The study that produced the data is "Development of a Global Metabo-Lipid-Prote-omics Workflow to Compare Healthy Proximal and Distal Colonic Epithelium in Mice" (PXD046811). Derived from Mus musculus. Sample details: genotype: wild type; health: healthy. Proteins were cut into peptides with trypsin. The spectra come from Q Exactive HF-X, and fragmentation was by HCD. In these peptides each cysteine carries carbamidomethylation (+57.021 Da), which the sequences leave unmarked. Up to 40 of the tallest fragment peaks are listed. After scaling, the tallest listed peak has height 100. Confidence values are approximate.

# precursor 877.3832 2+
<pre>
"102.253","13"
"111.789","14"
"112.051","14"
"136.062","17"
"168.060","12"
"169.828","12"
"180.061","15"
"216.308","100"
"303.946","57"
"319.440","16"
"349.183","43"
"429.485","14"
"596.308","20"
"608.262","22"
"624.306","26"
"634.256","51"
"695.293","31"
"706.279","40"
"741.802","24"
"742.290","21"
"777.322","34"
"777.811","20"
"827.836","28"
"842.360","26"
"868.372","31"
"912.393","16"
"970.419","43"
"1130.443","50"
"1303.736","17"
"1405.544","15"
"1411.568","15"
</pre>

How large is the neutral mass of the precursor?
(m/z − 1.00728) × 2 = 1752.752 Da.

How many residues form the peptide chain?
Peptide length = 18 residues.

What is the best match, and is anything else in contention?
VTAASGHCGAFSGSDSSR
Confidence in the match: 99%

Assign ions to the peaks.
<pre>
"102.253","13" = n/a
"111.789","14" = n/a
"112.051","14" = n/a
"136.062","17" = n/a
"168.060","12" = n/a
"169.828","12" = n/a
"180.061","15" = n/a
"216.308","100" = n/a
"303.946","57" = n/a
"319.440","16" = n/a
"349.183","43" = y3
"429.485","14" = n/a
"596.308","20" = n/a
"608.262","22" = y6
"624.306","26" = b7
"634.256","51" = y12 2+
"695.293","31" = y7
"706.279","40" = y14 2+
"741.802","24" = y15 2+
"742.290","21" = n/a
"777.322","34" = y16 2+
"777.811","20" = n/a
"827.836","28" = y17 2+
"842.360","26" = y8
"868.372","31" = parent-H2O 2+
"912.393","16" = b10
"970.419","43" = y10
"1130.443","50" = y11
"1303.736","17" = n/a
"1405.544","15" = n/a
"1411.568","15" = y14
</pre>

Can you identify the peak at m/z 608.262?
m/z 608.262 is due to y6, that is, the last 6 residues (GSDSSR), charge 1+.